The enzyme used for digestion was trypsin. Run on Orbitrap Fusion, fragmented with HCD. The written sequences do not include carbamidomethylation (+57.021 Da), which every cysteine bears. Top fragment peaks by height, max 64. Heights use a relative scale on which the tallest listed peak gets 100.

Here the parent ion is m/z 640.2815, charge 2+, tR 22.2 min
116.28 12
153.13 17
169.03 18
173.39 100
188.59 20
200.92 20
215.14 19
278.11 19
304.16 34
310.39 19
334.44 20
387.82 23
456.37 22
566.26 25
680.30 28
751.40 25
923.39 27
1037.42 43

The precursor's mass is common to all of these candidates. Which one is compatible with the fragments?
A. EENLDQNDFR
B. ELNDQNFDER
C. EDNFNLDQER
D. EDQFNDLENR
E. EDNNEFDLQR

Best fit: B
Matching the b and y ions to the spectrum gives 0 for A, 5 for B, 1 for C, 0 for D and 0 for E.

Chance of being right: 99%
Peak annotations:
215.14 a2
304.16 y2
566.26 y4
680.30 y5
923.39 y7
1037.42 y8